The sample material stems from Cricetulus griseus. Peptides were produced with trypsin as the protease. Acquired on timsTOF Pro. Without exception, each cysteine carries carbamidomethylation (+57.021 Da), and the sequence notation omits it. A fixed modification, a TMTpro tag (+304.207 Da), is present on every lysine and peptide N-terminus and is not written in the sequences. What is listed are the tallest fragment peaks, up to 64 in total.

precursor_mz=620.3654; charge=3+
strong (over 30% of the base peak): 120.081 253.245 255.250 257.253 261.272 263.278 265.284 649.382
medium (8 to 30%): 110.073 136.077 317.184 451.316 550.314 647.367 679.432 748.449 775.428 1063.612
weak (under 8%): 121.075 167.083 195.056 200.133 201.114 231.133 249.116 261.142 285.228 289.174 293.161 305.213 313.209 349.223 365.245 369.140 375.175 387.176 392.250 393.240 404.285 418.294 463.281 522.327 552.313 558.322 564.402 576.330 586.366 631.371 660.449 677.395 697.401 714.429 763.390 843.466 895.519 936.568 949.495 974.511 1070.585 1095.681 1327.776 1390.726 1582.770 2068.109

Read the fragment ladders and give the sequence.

For the precursor at m/z 620.3654 in charge state 3+, the neutral mass is 1858.074 Da.

Stepping through the y ions from the C-terminus, beginning from water plus a proton (19.018):
y1 451.316: +432.298 = K(+304.21)
y2 564.402: +113.086 = L/I
y3 679.432: +115.030 = D
MH+ exceeds the last y ion by 1179.65, corresponding to a gap, left open

Starting from a proton (1.007), the b series reads from the N-terminus:
b1 392.250: +391.243 = S with the terminal +304.21
b2 463.281: +71.031 = A
b3 550.314: +87.033 = S
b4 649.382: +99.068 = V
b5 748.449: +99.067 = V
b6 895.519: +147.070 = F

From b 895.519, y 679.432 and the neutral mass: 285.14 = perhaps E + R, or V + W (order unknown)

Reading, N- to C-terminus: SASVVF{285.14}DLK (unresolved stretches are given as masses). Each L may be isoleucine.

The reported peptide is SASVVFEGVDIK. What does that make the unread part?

The gap of 285.14 is EGV, calculated 285.132.
Total: 1858.070 Da calculated, 1858.074 Da from the precursor.

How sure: confident
Fragment annotation:
  120.081 imm(F)
  649.382 b4+
  748.449 b5+
  550.314 b3+
  451.316 y1+
  679.432 y3+
  631.371 b4-H2O+
  392.250 b1+
  895.519 b6+
  564.402 y2+
  305.213 cleaved tag
  463.281 b2+